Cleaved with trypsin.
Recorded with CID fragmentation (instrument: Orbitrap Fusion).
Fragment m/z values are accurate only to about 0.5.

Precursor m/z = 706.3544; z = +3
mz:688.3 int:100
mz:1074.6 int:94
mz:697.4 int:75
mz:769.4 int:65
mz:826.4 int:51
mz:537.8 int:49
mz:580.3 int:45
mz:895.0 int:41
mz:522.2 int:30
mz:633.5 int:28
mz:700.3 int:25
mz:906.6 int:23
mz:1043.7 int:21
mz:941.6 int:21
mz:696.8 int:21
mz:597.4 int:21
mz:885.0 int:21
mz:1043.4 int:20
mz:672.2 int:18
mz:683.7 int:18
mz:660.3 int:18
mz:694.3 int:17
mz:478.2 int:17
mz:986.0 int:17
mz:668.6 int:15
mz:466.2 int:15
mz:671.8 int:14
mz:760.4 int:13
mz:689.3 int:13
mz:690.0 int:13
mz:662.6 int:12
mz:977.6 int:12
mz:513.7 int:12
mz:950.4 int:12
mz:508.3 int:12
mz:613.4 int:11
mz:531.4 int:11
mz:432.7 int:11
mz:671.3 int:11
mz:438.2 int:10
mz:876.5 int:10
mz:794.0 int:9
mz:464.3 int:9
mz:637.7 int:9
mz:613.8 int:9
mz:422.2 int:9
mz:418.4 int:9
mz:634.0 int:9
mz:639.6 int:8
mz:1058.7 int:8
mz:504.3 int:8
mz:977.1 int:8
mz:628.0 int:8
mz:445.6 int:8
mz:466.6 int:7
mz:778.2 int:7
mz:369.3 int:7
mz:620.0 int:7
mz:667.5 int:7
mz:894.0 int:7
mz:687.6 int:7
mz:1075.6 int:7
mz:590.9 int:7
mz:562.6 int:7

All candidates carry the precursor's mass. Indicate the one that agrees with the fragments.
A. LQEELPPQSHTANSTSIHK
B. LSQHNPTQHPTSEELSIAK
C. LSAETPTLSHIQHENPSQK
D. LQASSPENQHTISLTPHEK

B, i.e. LSQHNPTQHPTSEELSIAK.

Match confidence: near certain, 99%
Explained peaks:
y4 418.4
b4 466.2
b9 2+ 522.2
y5 531.4
y10 2+ 537.8
b5 580.3
y6 or b6-NH3 660.3
b7-H2O or y14-H2O 2+ 760.4
y14 2+ 769.4
b7 778.2
b14 2+ 794.0
y15 2+ 826.4
y8 876.5
b16 2+ 894.0
y16 2+ 895.0
b8 906.6
b18-H2O 2+ 977.1
y9 977.6
b18 2+ 986.0
b9 1043.7
y10 1074.6
y10 M+1 1075.6